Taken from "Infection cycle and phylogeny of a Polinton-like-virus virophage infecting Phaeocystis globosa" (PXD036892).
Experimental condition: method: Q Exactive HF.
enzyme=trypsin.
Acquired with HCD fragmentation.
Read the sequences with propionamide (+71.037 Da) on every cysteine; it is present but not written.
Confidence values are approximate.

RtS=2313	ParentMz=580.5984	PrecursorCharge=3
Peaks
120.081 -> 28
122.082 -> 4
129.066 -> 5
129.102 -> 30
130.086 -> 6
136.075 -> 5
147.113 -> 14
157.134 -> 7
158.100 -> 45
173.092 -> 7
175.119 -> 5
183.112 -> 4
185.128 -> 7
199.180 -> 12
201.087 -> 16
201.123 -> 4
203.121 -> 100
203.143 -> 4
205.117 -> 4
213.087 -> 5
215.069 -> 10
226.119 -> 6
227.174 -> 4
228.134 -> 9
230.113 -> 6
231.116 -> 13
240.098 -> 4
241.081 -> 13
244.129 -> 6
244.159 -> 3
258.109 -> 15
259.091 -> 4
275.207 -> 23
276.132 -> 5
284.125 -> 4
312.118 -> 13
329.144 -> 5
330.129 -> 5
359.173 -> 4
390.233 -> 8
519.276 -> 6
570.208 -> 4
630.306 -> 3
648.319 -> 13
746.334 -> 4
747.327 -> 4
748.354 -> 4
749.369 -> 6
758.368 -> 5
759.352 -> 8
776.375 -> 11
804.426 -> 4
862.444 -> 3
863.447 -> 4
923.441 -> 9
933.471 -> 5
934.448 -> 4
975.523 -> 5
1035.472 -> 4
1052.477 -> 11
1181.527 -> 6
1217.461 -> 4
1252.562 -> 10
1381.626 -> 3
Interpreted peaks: 147.113 y1 +K | 275.207 y2 +K | 390.233 y3 +D | 519.276 y4 +E | 648.319 y5 +E | 776.375 y6 +Q | 923.441 y7 +F | 1052.477 y8 +E | 1181.527 y9 +E | 1252.562 y10 +A | 1381.626 y11 +E | 231.116 b2 +MV | 359.173 b3 +Q | 129.102 y1-H2O | 130.086 y1-NH3 | 630.306 y5-H2O | 758.368 y6-H2O | 759.352 y6-NH3 | 1035.472 y8-NH3 | 746.334 y12-H2O^2 | 203.121 a2 | 173.092 int(EA-CO) | 201.087 int(EA) | 228.134 int(VQ) | 230.113 int(QE-CO) | 240.098 int(QE-H2O) | 241.081 int(EE-H2O) | 244.129 int(DK) | 258.109 int(QE) | 259.091 int(EE) | 276.132 int(FQ) | 312.118 int(EAE-H2O) | 329.144 int(QEA) | 330.129 int(EAE) | 120.081 imm F
Peptide: MVQEAEEFQEEDKK - almost certain, 99%
Mods: none
Chemical formula: C73H114N18O29S
Explained intensity: 70%
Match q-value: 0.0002
Protein match: Uncharacterized protein (PANT1444_LOCUS8548, A0A7S0EII7)
Location: 558-571
Observed mass: 1738.773 Da